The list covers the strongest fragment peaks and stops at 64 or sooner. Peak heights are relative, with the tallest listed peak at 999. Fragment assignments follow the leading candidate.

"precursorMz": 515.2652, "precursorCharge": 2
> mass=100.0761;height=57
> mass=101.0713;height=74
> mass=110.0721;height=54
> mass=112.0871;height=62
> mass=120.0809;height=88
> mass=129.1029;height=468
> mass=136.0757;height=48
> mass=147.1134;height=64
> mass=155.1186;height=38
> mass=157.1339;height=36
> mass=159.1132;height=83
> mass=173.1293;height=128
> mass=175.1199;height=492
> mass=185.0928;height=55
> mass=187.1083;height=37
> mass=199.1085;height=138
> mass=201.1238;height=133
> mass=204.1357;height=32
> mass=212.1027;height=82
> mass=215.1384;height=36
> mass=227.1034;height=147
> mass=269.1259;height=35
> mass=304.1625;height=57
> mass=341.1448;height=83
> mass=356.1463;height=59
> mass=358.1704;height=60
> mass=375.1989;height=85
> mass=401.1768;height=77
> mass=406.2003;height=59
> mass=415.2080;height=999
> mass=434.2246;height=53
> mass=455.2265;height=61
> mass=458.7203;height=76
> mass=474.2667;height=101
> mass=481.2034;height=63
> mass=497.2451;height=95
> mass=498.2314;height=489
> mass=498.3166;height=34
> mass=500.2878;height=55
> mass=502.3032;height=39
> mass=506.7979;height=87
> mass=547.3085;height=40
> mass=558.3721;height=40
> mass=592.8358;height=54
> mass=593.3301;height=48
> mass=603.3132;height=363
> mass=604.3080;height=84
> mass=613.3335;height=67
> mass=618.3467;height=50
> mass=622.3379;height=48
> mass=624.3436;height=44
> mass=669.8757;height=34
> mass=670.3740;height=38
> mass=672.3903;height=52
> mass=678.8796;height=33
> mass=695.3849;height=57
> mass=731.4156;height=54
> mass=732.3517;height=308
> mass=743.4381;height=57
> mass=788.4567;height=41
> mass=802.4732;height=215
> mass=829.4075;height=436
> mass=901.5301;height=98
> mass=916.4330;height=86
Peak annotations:
175.1199  y1 +R
304.1625  y2 +E
375.1989  y3 +A
474.2667  y4 +V
603.3132  y5 +E
732.3517  y6 +E
829.4075  y7 +P
415.2080  y7^2+
916.4330  y8 +S
458.7203  y8^2+
201.1238  b2 +LS
358.1704  y3-17
406.2003  y7-18^2+
173.1293  a2
185.0928  int. SP
199.1085  int. PE-28
227.1034  int. PE
356.1463  int. PEE
112.0871  immonium R-17
Best candidate: LSPEEVAER (almost certain)
Modifications: none; Elemental formula: C43H72N12O17; Mass error: +1.9 ppm; Share of listed intensity explained: 52%; Protein match: Dihydroorotase (pyrC, A0A8S0W549); Residues: 35-43; Neutral mass: 1028.516 Da; Order not fixed by the main ion series: none
Likely co-fragmented peptide: KVALALTEGK/2 at m/z 515.32, with y1 147.1134, y2 204.1357, y4 434.2246, y5 547.3085, y6 618.3467, y8 802.4732

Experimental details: Sample: Acididesulfobacillus acetoxydans. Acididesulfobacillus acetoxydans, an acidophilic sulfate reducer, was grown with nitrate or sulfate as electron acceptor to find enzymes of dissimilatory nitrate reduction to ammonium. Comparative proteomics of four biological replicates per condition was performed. Conditions of this sample: strain: DSM 29876; material: cells; medium: anoxic basal medium with glycerol and yeast extract; time: mid-exponential phase; treatment: sulfate as electron acceptor (20 mM sulfate). Digestion enzyme: trypsin. The mass spectrometer used was Orbitrap Exploris 480, with HCD as the fragmentation method.